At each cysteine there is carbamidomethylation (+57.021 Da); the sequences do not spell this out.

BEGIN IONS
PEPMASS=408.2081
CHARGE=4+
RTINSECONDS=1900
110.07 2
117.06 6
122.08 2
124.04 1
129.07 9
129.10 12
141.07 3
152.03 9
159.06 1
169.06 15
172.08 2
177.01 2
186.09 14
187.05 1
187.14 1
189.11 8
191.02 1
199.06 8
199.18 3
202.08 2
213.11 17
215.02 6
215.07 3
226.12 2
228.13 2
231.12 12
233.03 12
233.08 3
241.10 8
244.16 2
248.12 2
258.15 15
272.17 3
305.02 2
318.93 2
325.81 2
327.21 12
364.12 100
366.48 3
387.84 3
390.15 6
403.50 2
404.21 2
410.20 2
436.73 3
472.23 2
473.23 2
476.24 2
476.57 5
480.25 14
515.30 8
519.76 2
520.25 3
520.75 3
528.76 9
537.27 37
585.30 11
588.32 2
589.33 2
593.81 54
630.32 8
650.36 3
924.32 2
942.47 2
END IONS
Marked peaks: 244.16: y2 | 515.30: y4 | 258.15: y4²⁺ | 630.32: y5 | 436.73: y7²⁺ | 480.25: y8²⁺ | 537.27: y9²⁺ | 593.81: y10²⁺ | 650.36: y11²⁺ | 129.10: y1-H2O | 942.47: y8-NH3 | 528.76: y9-NH3²⁺ | 585.30: y10-NH3²⁺
Likeliest peptide: [+42.0106]-QCIINSNKDDRPK
Certainty: confident
Modifications: acetylation on the N-terminus
Elemental formula: C66H112N22O24S
Calculated monoisotopic mass: 1628.7941 Da
Mass error: +5.7 ppm
Intensity explained: 36%
Bond coverage: 8 of 12

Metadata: Sample: Homo sapiens. Fragmentation type: HCD.